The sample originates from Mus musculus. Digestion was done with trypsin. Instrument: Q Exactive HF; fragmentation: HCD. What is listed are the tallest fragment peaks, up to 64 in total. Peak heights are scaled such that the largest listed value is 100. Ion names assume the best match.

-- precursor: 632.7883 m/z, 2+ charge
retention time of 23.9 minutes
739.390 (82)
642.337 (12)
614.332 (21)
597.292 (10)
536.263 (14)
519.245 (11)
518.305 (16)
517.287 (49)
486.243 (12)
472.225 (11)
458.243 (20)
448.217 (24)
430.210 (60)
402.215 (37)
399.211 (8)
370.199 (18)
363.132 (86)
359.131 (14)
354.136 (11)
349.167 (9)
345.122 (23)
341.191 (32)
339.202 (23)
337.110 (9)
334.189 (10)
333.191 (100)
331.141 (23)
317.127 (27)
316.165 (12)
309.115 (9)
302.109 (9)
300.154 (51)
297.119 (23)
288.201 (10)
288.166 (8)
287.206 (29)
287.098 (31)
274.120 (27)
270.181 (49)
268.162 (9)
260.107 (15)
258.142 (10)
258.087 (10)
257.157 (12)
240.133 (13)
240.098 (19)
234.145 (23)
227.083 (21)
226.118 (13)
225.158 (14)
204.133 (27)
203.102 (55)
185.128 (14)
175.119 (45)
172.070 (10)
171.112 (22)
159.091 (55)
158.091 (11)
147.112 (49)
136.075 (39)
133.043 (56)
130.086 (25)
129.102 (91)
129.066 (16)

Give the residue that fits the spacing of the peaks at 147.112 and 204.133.
The interval measures 57.021 and matches glycine (G), residue mass 57.021.

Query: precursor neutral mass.
1263.562 Da, i.e. (m/z − 1.00728) × 2.

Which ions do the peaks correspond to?
- y1, 147.11
- y2, 204.13
- y3, 341.19
- y6, 642.34
- y7, 739.39
- y7(2+), 370.20
- b2, 240.10
- b3, 297.12
- b4, 354.14
- y1-H2O, 129.10
- y1-NH3, 130.09
- b4-NH3, 337.11

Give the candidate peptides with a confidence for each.
[Gln->pyro-Glu]-QQGGGDPGLMHGK - almost certain

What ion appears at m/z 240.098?
Peak m/z 240.098 -> b2: the first 2 residues (QQ), charge 1+.

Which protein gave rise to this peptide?
Retinol dehydrogenase 14 (Rdh14, Q9ERI6), residues 33 to 45.

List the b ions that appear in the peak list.
b2, b3 and b4.